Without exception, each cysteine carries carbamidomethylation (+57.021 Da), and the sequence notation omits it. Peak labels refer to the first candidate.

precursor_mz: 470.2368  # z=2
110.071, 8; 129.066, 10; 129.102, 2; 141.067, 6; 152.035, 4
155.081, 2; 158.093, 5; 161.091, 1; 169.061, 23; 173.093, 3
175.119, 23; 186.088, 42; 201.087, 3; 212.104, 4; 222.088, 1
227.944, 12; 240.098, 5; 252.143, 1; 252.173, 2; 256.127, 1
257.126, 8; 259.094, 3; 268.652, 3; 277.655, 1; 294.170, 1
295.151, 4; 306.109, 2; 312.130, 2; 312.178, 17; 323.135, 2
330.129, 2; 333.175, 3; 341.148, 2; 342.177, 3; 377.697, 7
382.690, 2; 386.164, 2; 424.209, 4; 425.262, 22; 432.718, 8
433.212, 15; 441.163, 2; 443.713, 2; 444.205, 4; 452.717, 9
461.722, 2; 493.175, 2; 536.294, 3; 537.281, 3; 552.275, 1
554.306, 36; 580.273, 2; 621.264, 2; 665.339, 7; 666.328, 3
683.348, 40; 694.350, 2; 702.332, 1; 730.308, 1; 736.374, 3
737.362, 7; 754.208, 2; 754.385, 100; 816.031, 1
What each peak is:
110.071  immonium H
158.093  a2
169.061  b2-NH3
173.093  AE-CO internal
175.119  y1
186.088  b2
201.087  AE internal
240.098  b3-NH3
257.126  b3
259.094  EE internal
268.652  y4-H2O^2
277.655  y4^2
295.151  y2-NH3
312.178  y2
330.129  AEE internal
333.175  y5-H2O^2
342.177  y5^2
377.697  y6^2
386.164  b4
425.262  y3
432.718  y7-H2O^2
433.212  y7-NH3^2
461.722  p-NH3^2
536.294  y4-H2O
537.281  y4-NH3
554.306  y4
665.339  y5-H2O
683.348  y5
736.374  y6-H2O
737.362  y6-NH3
754.385  y6
Peptide: GQAEELHR
Match confidence: confident
Molecular formula: C38H62N14O14
Calculated monoisotopic mass: 938.4570 Da
Precursor error: +2.2 ppm
Cleavages seen: 6 of 7
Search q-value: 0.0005
Protein: Reticulocalbin-2 (Rcn2, A0AAX6QFB4)
Position in protein: 25-32
Organism: Heterocephalus glaber
Neutral mass: 938.459 Da
Termini: one end was not made by the enzyme

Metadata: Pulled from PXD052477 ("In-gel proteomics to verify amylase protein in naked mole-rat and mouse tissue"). Species in the dataset: Mus musculus and Heterocephalus glaber. The sample: extract: in-gel tryptic digest. Protein digestion was performed with trypsin. The peptide ions were fragmented by HCD; the mass spectrometer was Orbitrap Exploris 480.